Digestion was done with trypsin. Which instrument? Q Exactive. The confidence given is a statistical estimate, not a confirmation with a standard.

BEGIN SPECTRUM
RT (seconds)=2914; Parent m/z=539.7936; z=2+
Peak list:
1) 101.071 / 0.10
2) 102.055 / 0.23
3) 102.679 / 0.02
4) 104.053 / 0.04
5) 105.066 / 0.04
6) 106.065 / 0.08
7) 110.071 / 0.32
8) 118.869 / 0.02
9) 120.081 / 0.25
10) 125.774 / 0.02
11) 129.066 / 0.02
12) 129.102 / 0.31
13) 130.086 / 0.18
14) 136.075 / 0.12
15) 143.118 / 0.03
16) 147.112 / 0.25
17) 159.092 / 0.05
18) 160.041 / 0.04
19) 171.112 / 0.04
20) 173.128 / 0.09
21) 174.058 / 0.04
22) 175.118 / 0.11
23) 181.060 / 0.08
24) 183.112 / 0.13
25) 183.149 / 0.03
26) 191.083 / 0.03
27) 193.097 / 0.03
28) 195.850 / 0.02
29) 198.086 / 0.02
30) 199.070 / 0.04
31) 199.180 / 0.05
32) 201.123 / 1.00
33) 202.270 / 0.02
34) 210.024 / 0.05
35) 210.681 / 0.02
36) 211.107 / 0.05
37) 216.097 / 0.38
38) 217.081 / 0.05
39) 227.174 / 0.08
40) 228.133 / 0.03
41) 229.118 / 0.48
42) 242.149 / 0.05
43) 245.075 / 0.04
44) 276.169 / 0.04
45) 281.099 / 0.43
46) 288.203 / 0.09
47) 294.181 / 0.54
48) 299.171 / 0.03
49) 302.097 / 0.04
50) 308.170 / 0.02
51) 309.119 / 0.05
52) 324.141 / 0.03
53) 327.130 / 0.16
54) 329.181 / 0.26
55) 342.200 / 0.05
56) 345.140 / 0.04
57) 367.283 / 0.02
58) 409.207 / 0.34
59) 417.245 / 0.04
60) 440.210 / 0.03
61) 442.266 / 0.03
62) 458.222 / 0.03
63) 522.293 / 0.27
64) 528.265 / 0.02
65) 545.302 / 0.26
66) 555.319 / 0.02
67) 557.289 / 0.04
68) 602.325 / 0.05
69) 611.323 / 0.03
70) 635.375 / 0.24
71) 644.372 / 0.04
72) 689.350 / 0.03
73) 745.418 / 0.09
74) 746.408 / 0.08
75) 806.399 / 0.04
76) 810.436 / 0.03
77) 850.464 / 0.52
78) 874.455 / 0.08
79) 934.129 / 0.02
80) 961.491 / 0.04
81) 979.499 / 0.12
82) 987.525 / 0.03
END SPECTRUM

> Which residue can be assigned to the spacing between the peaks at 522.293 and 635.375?
The residue mass of leucine or isoleucine (L/I) is 113.084, which matches the gap of 113.082.

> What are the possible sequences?
* VESQLIDFK (secure, 99%)

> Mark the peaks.
101.071	imm Q
102.055	imm E
120.081	imm F
129.102	y1-H2O
130.086	y1-NH3
147.112	y1
198.086	internal SQ-H2O
199.070	internal ES-H2O
199.180	internal LI-CO
201.123	a2
211.107	b2-H2O
216.097	internal SQ
217.081	internal ES
227.174	internal LI
229.118	b2
242.149	internal QL
276.169	y2-H2O
294.181	y2
327.130	internal ESQ-H2O
329.181	internal SQL
342.200	internal LID
345.140	internal ESQ
409.207	y3
442.266	internal SQLI
458.222	internal ESQL
522.293	y4
557.289	b5
635.375	y5
745.418	y6-H2O
746.408	y6-NH3
850.464	y7
961.491	y8-H2O
979.499	y8